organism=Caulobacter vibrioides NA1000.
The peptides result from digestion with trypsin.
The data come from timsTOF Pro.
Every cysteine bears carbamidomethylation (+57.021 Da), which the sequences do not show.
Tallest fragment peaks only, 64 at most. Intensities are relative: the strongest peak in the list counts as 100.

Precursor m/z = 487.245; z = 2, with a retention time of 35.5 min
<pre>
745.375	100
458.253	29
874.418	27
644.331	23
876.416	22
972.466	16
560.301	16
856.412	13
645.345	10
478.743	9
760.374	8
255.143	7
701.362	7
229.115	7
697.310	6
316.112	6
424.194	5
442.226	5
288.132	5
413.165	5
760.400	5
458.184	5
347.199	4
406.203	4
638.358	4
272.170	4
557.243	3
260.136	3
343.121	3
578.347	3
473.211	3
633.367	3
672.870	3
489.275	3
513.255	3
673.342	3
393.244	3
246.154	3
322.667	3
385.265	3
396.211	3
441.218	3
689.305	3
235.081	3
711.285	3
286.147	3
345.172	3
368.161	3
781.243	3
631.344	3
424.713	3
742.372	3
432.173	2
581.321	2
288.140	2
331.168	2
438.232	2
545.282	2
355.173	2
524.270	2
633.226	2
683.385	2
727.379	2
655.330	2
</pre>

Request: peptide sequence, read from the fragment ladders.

Precursor m/z 487.245, charge 2+, neutral mass 972.475 Da.

In the y series, reading runs from the C-terminus and begins at water plus a proton (19.018):
y2 272.170: +253.152 = a gap consistent with P + R
y3 458.253: +186.083 = W
y4 644.331: +186.078 = W
y5 745.375: +101.044 = T
y6 874.418: +129.043 = E
Difference between MH+ and the last y ion: 99.06 = V

Together the steps give VETWW[253.152 Da], with each open stretch written as its mass.

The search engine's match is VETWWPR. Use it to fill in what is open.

253.152: PR, 253.154 by calculation
The peptide's calculated mass is 972.482 Da.

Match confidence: almost certain
Peak identities:
* 229.115 = b2
* 255.143 = y2-NH3
* 260.136 = internal TW-CO
* 272.170 = y2
* 288.132 = internal TW
* 322.667 = y4²⁺
* 441.218 = y3-NH3
* 458.253 = y3
* 644.331 = y4
* 745.375 = y5
* 856.412 = y6-H2O
* 874.418 = y6